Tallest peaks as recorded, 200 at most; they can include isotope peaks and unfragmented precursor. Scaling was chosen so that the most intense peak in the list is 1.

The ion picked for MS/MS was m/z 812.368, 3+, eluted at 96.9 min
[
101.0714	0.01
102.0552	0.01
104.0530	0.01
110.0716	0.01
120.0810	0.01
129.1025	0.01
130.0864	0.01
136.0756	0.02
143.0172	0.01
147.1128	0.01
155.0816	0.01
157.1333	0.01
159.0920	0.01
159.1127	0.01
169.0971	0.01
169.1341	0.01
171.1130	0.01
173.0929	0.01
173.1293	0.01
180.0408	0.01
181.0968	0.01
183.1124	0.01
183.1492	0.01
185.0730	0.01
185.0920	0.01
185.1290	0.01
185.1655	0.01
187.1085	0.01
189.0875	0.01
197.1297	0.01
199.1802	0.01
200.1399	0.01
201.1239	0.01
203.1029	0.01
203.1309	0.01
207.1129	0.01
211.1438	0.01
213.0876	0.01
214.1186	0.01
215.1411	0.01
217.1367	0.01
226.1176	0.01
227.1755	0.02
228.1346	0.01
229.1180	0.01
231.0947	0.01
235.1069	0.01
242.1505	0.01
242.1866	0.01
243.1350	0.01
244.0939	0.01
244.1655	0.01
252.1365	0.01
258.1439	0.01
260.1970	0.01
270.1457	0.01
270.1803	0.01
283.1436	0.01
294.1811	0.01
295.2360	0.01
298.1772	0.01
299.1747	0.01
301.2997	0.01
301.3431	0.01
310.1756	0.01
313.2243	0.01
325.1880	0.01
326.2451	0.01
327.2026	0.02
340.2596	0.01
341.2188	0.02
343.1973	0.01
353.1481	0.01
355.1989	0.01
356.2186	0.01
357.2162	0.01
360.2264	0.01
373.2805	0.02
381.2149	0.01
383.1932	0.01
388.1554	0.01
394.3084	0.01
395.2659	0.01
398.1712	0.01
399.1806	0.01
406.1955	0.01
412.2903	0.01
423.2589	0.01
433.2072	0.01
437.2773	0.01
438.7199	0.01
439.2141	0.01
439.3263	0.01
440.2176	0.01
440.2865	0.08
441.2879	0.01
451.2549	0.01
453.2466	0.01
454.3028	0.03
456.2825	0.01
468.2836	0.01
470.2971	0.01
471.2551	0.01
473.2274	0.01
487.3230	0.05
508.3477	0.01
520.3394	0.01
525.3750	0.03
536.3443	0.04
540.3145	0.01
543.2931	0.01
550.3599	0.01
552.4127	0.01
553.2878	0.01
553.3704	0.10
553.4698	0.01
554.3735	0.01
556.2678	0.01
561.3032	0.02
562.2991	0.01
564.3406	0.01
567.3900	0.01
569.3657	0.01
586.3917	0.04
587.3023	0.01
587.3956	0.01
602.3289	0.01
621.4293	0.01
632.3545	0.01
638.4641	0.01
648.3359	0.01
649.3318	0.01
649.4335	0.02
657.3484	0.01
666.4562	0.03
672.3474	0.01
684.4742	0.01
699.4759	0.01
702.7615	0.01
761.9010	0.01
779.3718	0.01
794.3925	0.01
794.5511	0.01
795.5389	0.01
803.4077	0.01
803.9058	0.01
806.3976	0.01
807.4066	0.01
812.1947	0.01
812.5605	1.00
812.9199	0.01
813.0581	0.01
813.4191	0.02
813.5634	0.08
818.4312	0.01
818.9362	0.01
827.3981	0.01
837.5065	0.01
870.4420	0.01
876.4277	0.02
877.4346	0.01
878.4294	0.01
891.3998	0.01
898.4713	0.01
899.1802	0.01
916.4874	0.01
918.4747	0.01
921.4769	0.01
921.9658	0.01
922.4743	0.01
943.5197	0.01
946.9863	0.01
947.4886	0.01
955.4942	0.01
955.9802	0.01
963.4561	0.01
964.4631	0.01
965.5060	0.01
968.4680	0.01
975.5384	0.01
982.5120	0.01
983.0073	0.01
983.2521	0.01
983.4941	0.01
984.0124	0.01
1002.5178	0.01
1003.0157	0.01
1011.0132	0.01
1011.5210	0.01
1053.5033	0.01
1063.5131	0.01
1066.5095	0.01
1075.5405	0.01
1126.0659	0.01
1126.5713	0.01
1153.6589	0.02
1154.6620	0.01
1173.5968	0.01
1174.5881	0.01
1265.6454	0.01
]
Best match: YAYFNGCSSPTAPLSPMSPPGYK
Assignment confidence: probable
PTMs: none
Elemental formula: C111H159N25O33S2
Monoisotopic mass: 2434.0974 Da
Intensity explained: 8%
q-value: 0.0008
Protein: Gap junction alpha-1 protein (Gja1, P23242)
Location: 265-287
Taxon: Mus musculus
Neutral mass: 2434.082 Da
Residues whose order the peaks leave open: Y1-A2, F4-A12, P13-L14, P19-G21
Peak labels: y(5) at 561.3032 | imm(Y) at 136.0756 | y(8) at 876.4277 | y(1) at 147.1128 | y(9) at 963.4561 | imm(F) at 120.0810 | y(11) at 1173.5968 | y(1)-H2O at 129.1025 | b(2) at 235.1069 | y(6) at 648.3359 | y(1)-NH3 at 130.0864 | y(8) isotope at 877.4346 | y(8)^2+ at 438.7199 | a(2) at 207.1129 | b(3) at 398.1712 | y(9)-H2O^2+ at 473.2274 | y(9) isotope at 964.4631 | imm(M) at 104.0530 | y(11)^2+ at 587.3023 | y(2) at 310.1756 | y(7) at 779.3718

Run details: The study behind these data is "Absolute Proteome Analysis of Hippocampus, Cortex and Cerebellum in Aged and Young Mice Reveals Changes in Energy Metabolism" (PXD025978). The sample material stems from Mus musculus. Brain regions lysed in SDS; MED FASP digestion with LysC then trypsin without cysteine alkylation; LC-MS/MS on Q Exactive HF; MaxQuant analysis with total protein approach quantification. Cleavage enzyme: trypsin. For these measurements the instrument was Q Exactive HF and fragmentation was done by HCD.